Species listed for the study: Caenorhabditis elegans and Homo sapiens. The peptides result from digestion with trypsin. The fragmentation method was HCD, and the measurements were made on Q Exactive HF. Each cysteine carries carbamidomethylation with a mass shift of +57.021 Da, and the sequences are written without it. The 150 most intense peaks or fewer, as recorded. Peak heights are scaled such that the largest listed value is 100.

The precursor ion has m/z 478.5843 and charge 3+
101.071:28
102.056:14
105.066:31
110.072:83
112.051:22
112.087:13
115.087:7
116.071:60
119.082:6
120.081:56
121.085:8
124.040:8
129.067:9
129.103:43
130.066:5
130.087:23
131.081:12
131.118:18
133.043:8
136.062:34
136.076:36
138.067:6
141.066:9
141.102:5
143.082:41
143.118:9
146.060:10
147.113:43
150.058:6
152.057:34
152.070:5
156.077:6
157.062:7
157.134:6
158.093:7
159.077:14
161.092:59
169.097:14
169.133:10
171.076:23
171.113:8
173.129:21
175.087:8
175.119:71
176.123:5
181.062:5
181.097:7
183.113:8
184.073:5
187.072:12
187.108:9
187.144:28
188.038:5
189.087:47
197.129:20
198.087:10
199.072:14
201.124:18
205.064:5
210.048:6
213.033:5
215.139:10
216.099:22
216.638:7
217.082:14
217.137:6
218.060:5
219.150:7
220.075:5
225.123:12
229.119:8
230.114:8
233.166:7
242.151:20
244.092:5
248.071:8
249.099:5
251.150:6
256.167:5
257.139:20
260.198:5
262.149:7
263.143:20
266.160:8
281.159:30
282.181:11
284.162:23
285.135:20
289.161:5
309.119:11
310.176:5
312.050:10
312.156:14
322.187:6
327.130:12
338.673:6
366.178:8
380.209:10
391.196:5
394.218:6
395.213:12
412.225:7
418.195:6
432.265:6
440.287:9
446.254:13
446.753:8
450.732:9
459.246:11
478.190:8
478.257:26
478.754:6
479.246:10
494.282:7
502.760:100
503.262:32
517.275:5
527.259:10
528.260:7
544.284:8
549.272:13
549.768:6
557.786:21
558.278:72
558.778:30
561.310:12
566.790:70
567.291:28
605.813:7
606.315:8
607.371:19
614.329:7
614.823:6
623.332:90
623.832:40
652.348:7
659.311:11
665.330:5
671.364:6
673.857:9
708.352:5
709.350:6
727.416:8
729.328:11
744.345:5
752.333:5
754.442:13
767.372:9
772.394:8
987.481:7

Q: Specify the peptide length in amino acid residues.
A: It has 12 residues.

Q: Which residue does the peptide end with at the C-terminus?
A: Arginine, written R.

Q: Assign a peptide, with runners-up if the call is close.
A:
- STLQSQLDETRR 99%

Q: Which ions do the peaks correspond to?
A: 175.119 = y1; 432.265 = y3; 216.638 = y3 2+; 561.310 = y4; 281.159 = y4 2+; 338.673 = y5 2+; 395.213 = y6 2+; 459.246 = y7 2+; 502.760 = y8 2+; 566.790 = y9 2+; 623.332 = y10 2+; 673.857 = y11 2+; 189.087 = b2; 158.093 = y1-NH3; 544.284 = y4-NH3; 659.311 = y5-NH3; 772.394 = y6-NH3; 450.732 = y7-NH3 2+; 987.481 = y8-NH3; 557.786 = y9-H2O 2+; 558.278 = y9-NH3 2+; 614.329 = y10-H2O 2+; 614.823 = y10-NH3 2+; 171.076 = b2-H2O; 284.162 = b3-H2O; 161.092 = a2; 101.071 = imm Q; 102.056 = imm E; 112.087 = imm R-NH3; 176.123 = y1 13C; 503.262 = y8 2+ 13C; 558.778 = y9-NH3 2+ 13C; 567.291 = y9 2+ 13C; 623.832 = y10 2+ 13C

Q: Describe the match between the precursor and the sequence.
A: The mass error is +2.8 ppm, as the calculated m/z is 478.5829.

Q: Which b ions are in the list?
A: b2.

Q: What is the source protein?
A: Myosin-3 (myo-3, P12844, Caenorhabditis elegans), residues 1319 to 1330.

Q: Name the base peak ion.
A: That peak, m/z 502.760, is y8 2+: the last 8 residues (SQLDETRR), charge 2+.